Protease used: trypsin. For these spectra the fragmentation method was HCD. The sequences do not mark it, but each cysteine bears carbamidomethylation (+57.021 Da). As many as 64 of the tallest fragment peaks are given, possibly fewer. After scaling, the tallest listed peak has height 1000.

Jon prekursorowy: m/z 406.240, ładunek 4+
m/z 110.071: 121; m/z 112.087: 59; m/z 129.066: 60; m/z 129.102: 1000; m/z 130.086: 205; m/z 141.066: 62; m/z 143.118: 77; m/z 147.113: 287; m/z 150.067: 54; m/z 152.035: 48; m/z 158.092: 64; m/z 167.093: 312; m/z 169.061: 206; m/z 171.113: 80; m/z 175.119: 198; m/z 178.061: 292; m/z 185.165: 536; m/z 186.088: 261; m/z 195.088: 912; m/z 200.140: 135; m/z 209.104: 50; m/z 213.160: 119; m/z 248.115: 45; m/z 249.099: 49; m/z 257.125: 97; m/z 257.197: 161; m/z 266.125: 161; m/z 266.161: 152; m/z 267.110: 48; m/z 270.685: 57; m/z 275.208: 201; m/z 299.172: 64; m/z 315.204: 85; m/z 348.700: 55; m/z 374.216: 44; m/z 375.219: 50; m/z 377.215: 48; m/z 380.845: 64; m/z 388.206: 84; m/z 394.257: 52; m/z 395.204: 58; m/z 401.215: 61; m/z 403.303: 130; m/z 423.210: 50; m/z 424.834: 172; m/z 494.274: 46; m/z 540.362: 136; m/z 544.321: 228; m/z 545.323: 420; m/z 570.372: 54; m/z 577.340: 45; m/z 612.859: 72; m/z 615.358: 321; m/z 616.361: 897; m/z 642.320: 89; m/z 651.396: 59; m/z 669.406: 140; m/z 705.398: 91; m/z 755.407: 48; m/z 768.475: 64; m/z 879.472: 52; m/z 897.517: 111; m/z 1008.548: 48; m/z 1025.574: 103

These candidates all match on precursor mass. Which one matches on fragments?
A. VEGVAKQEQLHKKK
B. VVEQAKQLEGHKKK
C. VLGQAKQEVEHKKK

Best fit: C

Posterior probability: 99%
Peak assignments:
imm(H): 110.071
y(1)-H2O: 129.102
y(1)-NH3: 130.086
y(1): 147.113
a(2): 185.165
b(2): 213.160
GQA internal: 257.125
y(2)-H2O: 257.197
y(4)^2: 270.685
y(2): 275.208
LGQ internal: 299.172
HKK internal: 394.257
EHK internal: 395.204
y(3): 403.303
VEHK internal: 494.274
y(4): 540.362
y(9)^2: 577.340
y(10)^2: 612.859
y(5)-H2O: 651.396
y(5): 669.406
y(12)^2: 705.398
y(6): 768.475
y(7): 897.517
y(8)-NH3: 1008.548
y(8): 1025.574